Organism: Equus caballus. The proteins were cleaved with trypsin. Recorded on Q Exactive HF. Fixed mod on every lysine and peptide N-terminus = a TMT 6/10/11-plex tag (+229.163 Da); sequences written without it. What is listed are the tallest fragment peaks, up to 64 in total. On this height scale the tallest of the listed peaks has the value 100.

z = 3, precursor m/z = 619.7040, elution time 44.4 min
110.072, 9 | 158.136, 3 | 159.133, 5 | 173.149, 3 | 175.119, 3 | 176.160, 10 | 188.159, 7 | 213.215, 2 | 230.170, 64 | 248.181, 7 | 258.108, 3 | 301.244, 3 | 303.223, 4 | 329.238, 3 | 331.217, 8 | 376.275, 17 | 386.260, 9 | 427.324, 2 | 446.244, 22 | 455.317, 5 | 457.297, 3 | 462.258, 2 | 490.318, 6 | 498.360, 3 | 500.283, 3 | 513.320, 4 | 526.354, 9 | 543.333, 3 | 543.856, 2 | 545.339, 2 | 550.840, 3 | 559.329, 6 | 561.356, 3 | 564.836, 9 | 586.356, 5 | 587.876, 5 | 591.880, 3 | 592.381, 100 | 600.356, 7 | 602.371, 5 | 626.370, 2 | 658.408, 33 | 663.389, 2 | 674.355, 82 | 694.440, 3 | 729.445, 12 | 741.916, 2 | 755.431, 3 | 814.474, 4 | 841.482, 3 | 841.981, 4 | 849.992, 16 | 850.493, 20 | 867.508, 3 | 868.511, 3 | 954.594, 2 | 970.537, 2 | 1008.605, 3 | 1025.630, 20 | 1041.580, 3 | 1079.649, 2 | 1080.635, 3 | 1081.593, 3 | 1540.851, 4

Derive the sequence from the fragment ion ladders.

Precursor m/z = 619.7040, charge = 3+, neutral mass = 1856.090 Da.

Reading the y ions from the C-terminus, with water plus a proton (19.018) as the start:
y1 376.275: +357.257 = K(+229.16)
y2 490.318: +114.043 = N
y3 561.356: +71.038 = A
y4 658.408: +97.052 = P
y5 729.445: +71.037 = A
Gap from the last y ion to MH+: 1127.65 = an unassigned stretch

Start at 1.007 (a proton) and follow the b series from the N-terminus:
b1 331.217: +330.210 = T with the terminal +229.16
b2 446.244: +115.027 = D
b3 559.329: +113.085 = L/I
b4 674.355: +115.026 = D

From b 674.355, y 729.445 and the neutral mass: 454.30 = a gap consistent with K(+229.16) + P

Result: TDLD[454.30 Da]APANK, incomplete where a mass is shown. L = Leu or Ile.

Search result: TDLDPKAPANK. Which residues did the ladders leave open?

PK[+229.1629] accounts for the 454.30 gap (calc. 454.311).
The peptide's calculated mass is 1856.098 Da.

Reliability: secure, 99%
Peak identities: 592.381 y7^2+ | 674.355 b4 | 230.170 cleaved tag | 658.408 y4 | 446.244 b2 | 376.275 y1 | 729.445 y5 | 564.836 b6^2+ | 526.354 internal PKA | 331.217 b1 | 600.356 b7^2+ | 559.329 b3 | 490.318 y2 | 455.317 internal PK | 303.223 a1 | 561.356 y3 | 694.440 internal PKAPA | 755.431 y10-NH3^2+ | 543.856 y6^2+ | 427.324 internal PK-CO